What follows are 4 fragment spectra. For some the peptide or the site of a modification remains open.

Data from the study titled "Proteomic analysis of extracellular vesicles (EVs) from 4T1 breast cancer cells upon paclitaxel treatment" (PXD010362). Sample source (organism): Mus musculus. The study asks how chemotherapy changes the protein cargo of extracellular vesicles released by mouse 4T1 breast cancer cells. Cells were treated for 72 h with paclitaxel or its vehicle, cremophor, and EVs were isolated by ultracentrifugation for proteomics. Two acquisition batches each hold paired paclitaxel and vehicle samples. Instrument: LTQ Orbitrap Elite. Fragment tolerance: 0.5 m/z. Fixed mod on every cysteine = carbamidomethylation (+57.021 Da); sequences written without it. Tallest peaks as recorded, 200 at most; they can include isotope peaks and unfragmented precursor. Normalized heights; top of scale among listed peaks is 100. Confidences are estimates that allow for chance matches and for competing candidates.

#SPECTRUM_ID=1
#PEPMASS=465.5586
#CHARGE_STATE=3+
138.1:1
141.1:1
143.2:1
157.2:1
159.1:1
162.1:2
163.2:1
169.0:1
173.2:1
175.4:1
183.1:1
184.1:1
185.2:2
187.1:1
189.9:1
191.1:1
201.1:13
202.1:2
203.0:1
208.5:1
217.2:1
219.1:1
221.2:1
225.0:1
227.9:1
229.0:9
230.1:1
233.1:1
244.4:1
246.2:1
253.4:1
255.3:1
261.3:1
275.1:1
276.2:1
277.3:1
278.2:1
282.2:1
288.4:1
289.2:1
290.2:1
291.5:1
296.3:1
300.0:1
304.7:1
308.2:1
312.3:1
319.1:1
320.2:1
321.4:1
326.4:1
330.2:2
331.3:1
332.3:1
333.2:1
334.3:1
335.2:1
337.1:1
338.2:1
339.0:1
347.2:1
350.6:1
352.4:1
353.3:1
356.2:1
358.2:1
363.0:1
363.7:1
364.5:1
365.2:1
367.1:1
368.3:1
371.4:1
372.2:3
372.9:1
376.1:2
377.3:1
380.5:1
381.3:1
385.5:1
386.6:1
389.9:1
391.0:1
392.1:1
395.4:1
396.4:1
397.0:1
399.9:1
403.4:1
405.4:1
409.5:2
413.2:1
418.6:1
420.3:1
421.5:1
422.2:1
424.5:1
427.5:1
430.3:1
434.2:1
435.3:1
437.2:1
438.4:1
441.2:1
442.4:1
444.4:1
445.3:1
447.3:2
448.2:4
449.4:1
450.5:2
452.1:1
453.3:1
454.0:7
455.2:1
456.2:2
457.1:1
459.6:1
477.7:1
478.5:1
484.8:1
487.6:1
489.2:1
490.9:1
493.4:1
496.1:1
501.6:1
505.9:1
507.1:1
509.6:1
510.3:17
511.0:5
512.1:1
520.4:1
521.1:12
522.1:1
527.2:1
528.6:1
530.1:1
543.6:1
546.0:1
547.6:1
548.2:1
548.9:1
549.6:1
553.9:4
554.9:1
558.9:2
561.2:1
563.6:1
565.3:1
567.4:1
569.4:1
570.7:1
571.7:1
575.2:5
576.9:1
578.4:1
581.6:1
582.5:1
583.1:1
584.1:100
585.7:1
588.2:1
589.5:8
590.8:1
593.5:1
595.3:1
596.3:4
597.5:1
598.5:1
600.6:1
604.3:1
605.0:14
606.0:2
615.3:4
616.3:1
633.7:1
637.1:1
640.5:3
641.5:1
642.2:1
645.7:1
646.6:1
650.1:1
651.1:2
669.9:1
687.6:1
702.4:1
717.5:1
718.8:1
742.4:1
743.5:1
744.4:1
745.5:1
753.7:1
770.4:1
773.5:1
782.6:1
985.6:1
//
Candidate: unassigned

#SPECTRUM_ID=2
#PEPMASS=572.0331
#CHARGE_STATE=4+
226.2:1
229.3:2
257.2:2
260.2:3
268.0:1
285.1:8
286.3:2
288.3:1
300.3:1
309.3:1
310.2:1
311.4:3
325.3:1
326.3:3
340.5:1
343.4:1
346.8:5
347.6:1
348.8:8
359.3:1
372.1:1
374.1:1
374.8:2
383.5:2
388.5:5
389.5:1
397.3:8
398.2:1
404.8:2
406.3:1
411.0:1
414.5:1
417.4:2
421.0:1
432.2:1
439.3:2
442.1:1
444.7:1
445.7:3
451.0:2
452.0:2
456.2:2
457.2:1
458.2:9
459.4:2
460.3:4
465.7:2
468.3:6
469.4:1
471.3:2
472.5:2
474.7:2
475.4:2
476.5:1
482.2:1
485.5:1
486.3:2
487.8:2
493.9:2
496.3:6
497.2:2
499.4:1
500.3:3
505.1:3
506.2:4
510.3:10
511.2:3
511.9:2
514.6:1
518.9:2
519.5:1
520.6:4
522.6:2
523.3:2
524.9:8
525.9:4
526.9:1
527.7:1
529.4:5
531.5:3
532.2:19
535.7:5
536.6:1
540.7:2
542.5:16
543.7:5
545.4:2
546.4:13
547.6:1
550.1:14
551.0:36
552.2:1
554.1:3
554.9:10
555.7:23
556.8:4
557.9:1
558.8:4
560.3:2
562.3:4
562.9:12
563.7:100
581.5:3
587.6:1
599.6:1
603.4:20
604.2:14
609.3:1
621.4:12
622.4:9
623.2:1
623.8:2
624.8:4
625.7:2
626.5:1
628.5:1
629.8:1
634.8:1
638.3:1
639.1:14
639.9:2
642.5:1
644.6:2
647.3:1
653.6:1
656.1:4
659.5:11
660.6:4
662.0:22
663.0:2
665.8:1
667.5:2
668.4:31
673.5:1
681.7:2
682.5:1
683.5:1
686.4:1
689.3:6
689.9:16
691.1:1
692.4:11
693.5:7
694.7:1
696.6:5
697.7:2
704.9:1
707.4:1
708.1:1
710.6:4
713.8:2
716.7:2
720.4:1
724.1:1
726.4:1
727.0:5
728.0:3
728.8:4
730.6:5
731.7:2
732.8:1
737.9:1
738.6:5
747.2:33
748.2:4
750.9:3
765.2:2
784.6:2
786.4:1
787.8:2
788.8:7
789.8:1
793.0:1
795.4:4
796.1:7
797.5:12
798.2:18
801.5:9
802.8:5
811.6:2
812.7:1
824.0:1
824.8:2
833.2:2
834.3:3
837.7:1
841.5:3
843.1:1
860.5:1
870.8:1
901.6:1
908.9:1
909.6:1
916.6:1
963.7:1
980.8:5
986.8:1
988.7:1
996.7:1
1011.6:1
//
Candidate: no confident match

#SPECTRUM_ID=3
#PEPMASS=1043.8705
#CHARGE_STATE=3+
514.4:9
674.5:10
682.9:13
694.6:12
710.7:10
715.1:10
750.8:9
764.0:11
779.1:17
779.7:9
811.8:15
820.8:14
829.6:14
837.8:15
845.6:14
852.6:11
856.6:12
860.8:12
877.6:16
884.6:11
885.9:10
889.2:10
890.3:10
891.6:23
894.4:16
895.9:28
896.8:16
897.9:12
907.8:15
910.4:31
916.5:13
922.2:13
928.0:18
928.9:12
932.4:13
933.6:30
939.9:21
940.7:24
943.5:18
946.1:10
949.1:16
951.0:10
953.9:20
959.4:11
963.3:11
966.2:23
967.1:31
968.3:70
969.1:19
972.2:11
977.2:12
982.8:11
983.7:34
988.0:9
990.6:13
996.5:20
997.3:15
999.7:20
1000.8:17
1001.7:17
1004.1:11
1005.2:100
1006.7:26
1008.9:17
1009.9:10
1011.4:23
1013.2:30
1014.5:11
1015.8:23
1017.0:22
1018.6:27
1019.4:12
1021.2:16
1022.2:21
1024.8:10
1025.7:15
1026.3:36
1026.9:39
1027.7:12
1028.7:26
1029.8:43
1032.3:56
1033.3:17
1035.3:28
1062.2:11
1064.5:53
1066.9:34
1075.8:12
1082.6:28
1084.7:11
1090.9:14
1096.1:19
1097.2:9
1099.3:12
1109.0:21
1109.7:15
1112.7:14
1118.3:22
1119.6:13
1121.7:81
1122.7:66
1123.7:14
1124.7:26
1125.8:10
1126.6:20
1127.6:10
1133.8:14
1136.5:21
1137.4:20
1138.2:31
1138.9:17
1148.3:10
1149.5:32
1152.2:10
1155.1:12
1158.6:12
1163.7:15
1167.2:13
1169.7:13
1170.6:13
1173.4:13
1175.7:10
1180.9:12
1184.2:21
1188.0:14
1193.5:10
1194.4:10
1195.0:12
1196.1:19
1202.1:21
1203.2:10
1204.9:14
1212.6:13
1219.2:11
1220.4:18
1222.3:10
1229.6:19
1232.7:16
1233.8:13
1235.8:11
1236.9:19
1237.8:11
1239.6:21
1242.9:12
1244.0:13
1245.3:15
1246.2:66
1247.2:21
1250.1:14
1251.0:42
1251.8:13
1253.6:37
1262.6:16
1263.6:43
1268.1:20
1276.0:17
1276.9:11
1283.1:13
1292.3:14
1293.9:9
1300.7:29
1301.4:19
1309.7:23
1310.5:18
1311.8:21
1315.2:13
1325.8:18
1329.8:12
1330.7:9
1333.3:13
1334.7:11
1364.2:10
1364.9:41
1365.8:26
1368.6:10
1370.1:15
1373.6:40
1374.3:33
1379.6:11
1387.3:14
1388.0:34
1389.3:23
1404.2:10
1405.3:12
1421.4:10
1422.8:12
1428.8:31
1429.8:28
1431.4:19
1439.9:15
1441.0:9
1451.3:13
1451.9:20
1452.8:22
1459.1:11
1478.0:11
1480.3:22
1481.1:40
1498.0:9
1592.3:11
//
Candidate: no reliable match

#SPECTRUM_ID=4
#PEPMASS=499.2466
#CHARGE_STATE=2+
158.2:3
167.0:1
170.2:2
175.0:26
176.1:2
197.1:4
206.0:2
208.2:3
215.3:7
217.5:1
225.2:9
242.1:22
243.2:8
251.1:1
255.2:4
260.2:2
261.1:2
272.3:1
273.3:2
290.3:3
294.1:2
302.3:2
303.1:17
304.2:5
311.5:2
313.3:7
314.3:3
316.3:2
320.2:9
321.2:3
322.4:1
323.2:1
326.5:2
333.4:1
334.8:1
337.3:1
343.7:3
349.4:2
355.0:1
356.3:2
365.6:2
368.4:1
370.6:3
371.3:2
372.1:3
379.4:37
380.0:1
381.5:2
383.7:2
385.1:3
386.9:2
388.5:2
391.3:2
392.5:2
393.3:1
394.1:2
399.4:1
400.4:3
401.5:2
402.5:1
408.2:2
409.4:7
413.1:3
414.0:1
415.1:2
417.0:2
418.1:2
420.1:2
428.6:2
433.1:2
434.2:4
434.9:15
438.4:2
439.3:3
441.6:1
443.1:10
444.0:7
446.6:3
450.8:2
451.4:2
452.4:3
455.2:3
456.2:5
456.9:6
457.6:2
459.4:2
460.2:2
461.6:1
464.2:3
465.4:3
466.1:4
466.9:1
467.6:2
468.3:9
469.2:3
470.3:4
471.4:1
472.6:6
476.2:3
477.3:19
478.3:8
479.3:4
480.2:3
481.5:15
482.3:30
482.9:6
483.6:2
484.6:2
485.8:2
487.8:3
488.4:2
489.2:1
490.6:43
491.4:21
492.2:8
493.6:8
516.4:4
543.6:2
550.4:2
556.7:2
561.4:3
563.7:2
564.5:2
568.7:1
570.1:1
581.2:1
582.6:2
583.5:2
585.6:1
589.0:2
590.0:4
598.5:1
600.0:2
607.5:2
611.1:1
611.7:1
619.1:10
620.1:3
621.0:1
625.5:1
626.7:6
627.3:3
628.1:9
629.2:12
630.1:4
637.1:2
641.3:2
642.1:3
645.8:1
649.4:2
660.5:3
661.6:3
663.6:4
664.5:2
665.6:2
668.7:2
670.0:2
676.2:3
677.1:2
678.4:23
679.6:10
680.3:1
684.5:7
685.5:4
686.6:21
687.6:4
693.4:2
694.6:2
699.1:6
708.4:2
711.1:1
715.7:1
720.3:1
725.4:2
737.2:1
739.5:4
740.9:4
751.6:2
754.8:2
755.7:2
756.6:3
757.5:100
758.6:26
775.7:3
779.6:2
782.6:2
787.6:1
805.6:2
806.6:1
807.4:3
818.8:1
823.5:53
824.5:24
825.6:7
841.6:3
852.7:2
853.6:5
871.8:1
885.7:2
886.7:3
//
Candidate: unidentified